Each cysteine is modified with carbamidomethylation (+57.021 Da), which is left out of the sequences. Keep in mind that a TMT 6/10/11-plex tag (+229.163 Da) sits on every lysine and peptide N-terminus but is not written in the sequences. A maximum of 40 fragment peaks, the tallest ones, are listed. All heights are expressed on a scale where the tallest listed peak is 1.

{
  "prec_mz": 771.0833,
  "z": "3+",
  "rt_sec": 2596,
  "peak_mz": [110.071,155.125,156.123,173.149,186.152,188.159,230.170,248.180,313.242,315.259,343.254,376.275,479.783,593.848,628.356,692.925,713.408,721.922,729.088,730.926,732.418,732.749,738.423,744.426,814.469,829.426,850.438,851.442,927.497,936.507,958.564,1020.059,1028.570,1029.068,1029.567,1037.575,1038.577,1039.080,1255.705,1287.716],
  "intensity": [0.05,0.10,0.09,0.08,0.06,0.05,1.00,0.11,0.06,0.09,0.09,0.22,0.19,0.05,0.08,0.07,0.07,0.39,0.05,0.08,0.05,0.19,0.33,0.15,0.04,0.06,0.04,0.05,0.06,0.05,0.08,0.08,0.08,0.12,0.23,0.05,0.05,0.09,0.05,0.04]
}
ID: INENEKS[Phospho]PSQNRK (0.99)
Chemical formula: C86[13C]12H167N25[15N]3O33P | Precursor error: -0.9 ppm | Matched intensity: 48% | Protein match: Fizzy-related protein homolog (FZR1, Q9UM11) | Taxon: Homo sapiens | Order not fixed by the main ion series: N2-E5, P8-R12
Annotated peaks:
- cleaved tag, 230.170
- prec-H3PO4^3+, 738.423
- y1, 376.275
- y6^2+, 479.783
- a1, 315.259
- b1, 343.254
- y6, 958.564
- b7-H3PO4^2+, 628.356
- y8-H3PO4^2+, 692.925
- b5, 829.426
- b6^2+, 593.848
- b7-H3PO4, 1255.705
- y10-H3PO4^2+, 814.469

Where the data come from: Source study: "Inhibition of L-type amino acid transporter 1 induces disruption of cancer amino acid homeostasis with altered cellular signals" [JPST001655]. Organism of origin: Homo sapiens. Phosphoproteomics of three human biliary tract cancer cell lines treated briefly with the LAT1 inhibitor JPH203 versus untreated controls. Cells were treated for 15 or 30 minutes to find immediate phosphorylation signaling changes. Protease for the digest: trypsin. Instrument used: Q Exactive.